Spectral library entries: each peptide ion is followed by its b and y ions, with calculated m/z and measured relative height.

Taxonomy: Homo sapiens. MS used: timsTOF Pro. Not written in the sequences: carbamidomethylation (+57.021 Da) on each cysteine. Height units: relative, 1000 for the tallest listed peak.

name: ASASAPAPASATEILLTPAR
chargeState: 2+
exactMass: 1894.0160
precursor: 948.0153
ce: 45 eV
MZ: [230.1135,317.1456,343.2088,388.1827,444.2565,485.2354,556.2725,557.3406,653.3253,670.4246,724.3624,783.5087,811.3945,882.4316,912.5513,1013.5990,1084.6361,1171.6681,1225.6060,1242.7052,1339.7579,1507.8479,1578.8850]
intensity: [549,523,386,627,575,595,412,549,209,745,59,444,529,399,261,359,1000,516,157,288,150,582,333]
assignment: ["b3","b4","y3","b5","y4","b6","b7","y5","b8","y6","b9","y7","b10","b11","y8","y9","y10","y11","b14","y12","y13","y15","y16"]

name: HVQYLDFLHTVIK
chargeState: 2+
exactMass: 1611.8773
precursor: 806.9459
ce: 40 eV
MZ: [237.1346,359.2653,460.3130,528.2565,597.3719,641.3406,756.3675,857.5244,903.4359,972.5513,1016.5200,1248.6987,1353.6949,1475.8257]
intensity: [942,672,74,705,836,475,738,1000,639,983,246,812,434,541]
assignment: ["b2","y3","y4","b4","y5","b5","b6","y7","b7","y8","b8","y10","b11","y12"]

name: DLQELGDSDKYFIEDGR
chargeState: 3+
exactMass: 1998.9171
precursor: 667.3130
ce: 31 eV
MZ: [357.1768,514.2640,589.2940,599.3035,701.3177,736.3624,757.8597,822.3810,886.4103,899.4258,1027.5208]
intensity: [194,1000,328,302,763,561,375,457,509,332,315]
assignment: ["b3","y8^2+","y5","b5","y12^2+","y6","y13^2+","y14^2+","y15^2+","y7","y8"]

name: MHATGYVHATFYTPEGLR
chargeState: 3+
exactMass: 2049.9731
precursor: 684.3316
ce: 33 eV
MZ: [269.1067,340.1438,441.1915,449.2054,484.7240,535.2478,571.3198,608.7820,646.3251,672.3675,760.3447,835.4308,856.4255,891.9441,982.4993,1083.5470,1154.5841,1291.6429]
intensity: [632,583,374,675,938,761,405,558,68,1000,479,344,307,472,589,570,178,386]
assignment: ["b2","b3","b4","b8^2+","b9^2+","b10^2+","y5","b11^2+","y11^2+","y6","b7","y7","y15^2+","y16^2+","y8","y9","y10","y11"]

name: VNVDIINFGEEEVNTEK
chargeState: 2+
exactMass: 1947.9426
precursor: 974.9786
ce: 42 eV
MZ: [214.1186,313.1870,377.2031,428.2140,491.2460,541.2980,590.3144,654.3821,719.3570,768.4250,848.3996,915.4935,972.5149,977.4422,1034.4636,1101.5575,1181.5321,1230.6001,1295.5750,1408.6591,1673.8018]
intensity: [327,265,441,635,573,545,488,891,630,375,375,332,460,602,891,47,1000,318,683,739,261]
assignment: ["b2","b3","y3","b4","y4","b5","y5","b6","y6","b7","y7","b8","b9","y8","y9","b10","y10","b11","y11","y12","b15"]

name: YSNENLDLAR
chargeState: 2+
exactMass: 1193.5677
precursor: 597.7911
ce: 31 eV
MZ: [246.1561,251.1026,359.2401,365.1456,474.2671,494.1881,587.3511,701.3940,721.3151,830.4366,944.4796,1031.5116]
intensity: [435,346,477,472,477,280,388,308,374,790,1000,252]
assignment: ["y2","b2","y3","b3","y4","b4","y5","y6","b6","y7","y8","y9"]

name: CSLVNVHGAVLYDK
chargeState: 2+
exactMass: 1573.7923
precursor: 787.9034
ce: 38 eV
MZ: [361.1540,425.2031,460.2224,538.2872,574.2654,673.3338,765.4141,810.3927,867.4141,902.4730,938.4512,1001.5414,1037.5197,1115.5844,1150.6038,1214.6528,1313.6671]
intensity: [1000,160,528,307,509,503,632,215,460,307,239,877,74,221,583,509,55]
assignment: ["b3","y3","b4","y4","b5","b6","y7","b7","b8","y8","b9","y9","b10","y10","b11","y11","b12"]

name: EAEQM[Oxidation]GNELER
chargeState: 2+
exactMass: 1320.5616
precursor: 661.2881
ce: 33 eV
MZ: [304.1616,660.3311,717.3526,864.3880,905.3306]
intensity: [691,580,841,1000,607]
assignment: ["y2","y5","y6","y7","b8"]

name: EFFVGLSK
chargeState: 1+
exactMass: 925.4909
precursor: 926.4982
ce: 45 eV
MZ: [404.2504,503.3188,580.2766,650.3872,693.3607,780.3926]
intensity: [903,766,871,403,1000,863]
assignment: ["y4","y5","b5","y6","b6","b7"]

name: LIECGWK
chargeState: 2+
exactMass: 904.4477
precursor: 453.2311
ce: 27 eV
MZ: [333.1921,390.2136,550.2442,679.2868,792.3709]
intensity: [641,573,1000,674,680]
assignment: ["y2","y3","y4","y5","y6"]

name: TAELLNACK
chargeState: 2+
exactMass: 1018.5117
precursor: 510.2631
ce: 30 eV
MZ: [302.1347,307.1435,378.1806,492.2235,528.3028,605.3076,718.3916,847.4342,873.4135,918.4713]
intensity: [515,354,553,1000,253,882,586,76,152,333]
assignment: ["b3","y2","y3","y4","b5","y5","y6","y7","b8","y8"]

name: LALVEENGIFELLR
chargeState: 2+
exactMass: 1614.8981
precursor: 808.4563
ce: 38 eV
MZ: [298.2125,397.2809,401.2871,526.3235,530.3297,655.3661,677.3981,769.4091,790.4822,826.4305,847.5036,939.5146,961.5466,1090.5891,1219.6317,1318.7002]
intensity: [635,278,468,294,381,428,865,1000,659,627,476,413,817,365,754,825]
assignment: ["b3","b4","y3","b5","y4","b6","y5","b7","y6","b8","y7","b9","y8","y9","y10","y11"]